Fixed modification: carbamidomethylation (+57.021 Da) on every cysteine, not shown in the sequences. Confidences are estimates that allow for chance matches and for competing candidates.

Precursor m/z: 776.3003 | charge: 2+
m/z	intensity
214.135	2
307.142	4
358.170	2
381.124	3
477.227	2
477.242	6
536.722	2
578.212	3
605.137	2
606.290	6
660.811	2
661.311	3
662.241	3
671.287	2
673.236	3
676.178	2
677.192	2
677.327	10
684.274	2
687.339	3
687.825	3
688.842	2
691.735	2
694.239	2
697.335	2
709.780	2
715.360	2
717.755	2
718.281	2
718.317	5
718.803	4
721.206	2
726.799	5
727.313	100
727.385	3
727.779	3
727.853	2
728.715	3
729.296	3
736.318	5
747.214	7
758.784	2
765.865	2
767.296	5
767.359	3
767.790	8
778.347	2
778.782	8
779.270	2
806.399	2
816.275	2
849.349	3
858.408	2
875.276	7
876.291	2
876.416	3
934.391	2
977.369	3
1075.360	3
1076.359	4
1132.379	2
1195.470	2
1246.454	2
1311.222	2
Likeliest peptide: GRS(ph)GS(ph)AAQAEGLCK [99%]
PTMs: phosphorylation on S3 and phosphorylation on S5 | Elemental formula: C54H96N20O27P2S | Theoretical neutral mass: 1550.5950 Da | Error: -5.7 ppm | Share of listed intensity explained: 61% | Backbone bonds with an ion: 9 of 13 | Precursor neutral mass: 1550.586 Da
Peaks accounted for: 307.142: y2 | 477.242: y4 | 606.290: y5 | 677.327: y6 | 876.416: y8 | 381.124: b3 | 605.137: b5 | 676.178: b6 | 747.214: b7 | 875.276: b8 | 1075.360: b10 | 1132.379: b11 | 858.408: y8-H2O | 578.212: b6-H3PO4 | 977.369: b10-H3PO4 | 694.239: b13-H2O++ | 727.313: precursor-H3PO4++ | 767.296: precursor-H2O++ | 767.790: precursor-NH3++ | 1076.359: b10 isotope

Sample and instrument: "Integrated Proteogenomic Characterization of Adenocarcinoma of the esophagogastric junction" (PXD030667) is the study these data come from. This sample is of Homo sapiens origin. The enzyme used for digestion was trypsin. Instrument: autoflex.